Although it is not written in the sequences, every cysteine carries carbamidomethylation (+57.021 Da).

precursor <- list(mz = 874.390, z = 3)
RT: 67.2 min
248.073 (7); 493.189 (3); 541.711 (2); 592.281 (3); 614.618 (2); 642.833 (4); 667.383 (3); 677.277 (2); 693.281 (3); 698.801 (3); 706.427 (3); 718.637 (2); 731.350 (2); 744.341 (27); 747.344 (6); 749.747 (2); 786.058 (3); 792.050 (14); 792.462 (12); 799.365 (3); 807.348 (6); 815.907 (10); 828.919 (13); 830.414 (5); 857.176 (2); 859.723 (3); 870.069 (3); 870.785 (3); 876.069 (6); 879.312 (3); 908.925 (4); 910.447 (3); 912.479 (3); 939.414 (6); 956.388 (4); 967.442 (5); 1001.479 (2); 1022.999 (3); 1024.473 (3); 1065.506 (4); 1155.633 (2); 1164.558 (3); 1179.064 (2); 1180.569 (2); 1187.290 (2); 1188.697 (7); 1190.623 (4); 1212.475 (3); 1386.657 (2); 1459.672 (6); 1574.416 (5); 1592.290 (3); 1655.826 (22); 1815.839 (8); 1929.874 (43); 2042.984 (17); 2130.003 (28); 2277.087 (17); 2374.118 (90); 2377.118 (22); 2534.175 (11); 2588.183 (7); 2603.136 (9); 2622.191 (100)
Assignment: SCPFSLNCPVYIRAPDPPTGCGR
Probability correct: 90%
Theoretical neutral mass: 2620.1985 Da
Backbone bonds with an ion: 11 of 22
From protein: Putative keratin-associated protein (A0A8K1W198)
Protein positions: 426-448
Neutral mass: 2620.148 Da
Order not fixed by the main ion series: P9-V10, Y11-I12, R13-D16, P17-R23
Identified fragments: b(2) at 248.073, y(11) 2+ at 592.281, y(7) at 744.341, y(21) 3+ at 792.050, y(9)-NH3 at 939.414, y(19) 2+ at 1065.506, y(21)-NH3 2+ at 1179.064, y(13) at 1459.672, y(15) at 1655.826, y(16) at 1815.839, y(17) at 1929.874, y(18) at 2042.984, y(19) at 2130.003, y(20) at 2277.087, y(21) at 2374.118, y(22) at 2534.175

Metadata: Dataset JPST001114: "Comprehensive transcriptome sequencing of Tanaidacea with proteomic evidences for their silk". Sample: Zeuxo ezoensis. Enzyme: trypsin. Acquisition instrument: timsTOF Pro.